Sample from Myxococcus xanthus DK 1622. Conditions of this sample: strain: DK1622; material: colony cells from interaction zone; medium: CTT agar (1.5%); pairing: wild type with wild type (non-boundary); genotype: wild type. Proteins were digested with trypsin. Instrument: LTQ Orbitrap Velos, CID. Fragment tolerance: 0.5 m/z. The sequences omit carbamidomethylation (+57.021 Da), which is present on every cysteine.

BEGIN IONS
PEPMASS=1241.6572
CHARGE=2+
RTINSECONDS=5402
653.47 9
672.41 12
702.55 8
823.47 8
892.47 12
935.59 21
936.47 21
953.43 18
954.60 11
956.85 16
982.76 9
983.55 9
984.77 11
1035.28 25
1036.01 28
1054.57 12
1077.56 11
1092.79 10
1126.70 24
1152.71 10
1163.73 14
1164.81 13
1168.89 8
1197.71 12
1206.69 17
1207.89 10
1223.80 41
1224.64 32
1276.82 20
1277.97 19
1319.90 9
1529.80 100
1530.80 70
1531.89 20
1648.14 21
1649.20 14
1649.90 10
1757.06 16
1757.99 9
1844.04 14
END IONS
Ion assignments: 823.47 is b9-NH3, 935.59 is b10-H2O, 953.43 is b10, 954.60 is b10 M+1, 1035.28 is y21 2+, 1092.79 is y10, 1163.73 is y11, 1164.81 is y11 M+1, 1206.69 is b13, 1276.82 is y12, 1277.97 is y12 M+1, 1319.90 is b14, 1529.80 is y15, 1530.80 is y15 M+1, 1648.14 is b17, 1649.20 is b17 M+1, 1757.06 is y18, 1757.99 is y18 M+1, 1844.04 is y19
Sequence: LSVNPQSGGLPGVLATRPGDFGLTE
Confidence: 90%
Mods: none; Error: +5.4 ppm; Bonds covered: 8 of 24; Measured neutral mass: 2481.300 Da